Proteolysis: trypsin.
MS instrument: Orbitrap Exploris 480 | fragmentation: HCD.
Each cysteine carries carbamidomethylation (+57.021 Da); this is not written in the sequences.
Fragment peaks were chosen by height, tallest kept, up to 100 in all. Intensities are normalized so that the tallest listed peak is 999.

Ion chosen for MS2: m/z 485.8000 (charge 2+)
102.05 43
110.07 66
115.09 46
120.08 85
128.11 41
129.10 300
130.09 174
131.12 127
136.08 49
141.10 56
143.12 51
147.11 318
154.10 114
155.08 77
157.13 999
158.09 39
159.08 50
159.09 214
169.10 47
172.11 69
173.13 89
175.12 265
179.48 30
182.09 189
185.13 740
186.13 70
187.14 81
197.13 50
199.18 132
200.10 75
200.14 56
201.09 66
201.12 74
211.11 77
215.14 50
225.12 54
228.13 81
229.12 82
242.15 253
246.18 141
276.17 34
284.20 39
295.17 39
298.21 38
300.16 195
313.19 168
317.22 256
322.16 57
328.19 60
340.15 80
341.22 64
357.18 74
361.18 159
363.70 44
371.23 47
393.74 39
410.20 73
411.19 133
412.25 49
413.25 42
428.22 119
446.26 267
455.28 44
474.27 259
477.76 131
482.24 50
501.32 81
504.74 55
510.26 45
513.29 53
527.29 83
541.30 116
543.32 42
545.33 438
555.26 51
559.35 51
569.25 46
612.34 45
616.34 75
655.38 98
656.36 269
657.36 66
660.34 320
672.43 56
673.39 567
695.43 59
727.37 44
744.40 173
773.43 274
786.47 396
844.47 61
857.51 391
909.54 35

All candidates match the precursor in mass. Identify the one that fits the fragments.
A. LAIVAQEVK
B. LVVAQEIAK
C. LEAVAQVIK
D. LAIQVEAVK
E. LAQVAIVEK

Answer: D

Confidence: 0.99
Identified fragments: a2 at 157.13; b2 at 185.13; y6 at 673.39; y5 at 545.33; y7 at 786.47; y8 at 857.51; y1 at 147.11; y1-H2O at 129.10; y6-NH3 at 656.36; y4 at 446.26; y3 at 317.22; int(IQ) at 242.15; int(VEA) at 300.16; y1-NH3 at 130.09; y2 at 246.18; int(QVEA) at 428.22; y6-H2O at 655.38; int(VE) at 229.12; int(QV) at 228.13; int(VE-H2O) at 211.11; int(VE-CO) at 201.12; int(QVE) at 357.18; int(EA) at 201.09; int(IQV) at 341.22; y6-H2O²⁺ at 328.19; int(QV-CO) at 200.14; int(AIQV) at 412.25; immonium E at 102.05; y7²⁺ at 393.74; b3 at 298.21
Likely also present: QAIWLGER (2+), giving y1 at 175.12; b2 at 200.10; b3 at 313.19; y3 at 361.18; y4 at 474.27; y5 at 660.34; y6 at 773.43; y7 at 844.47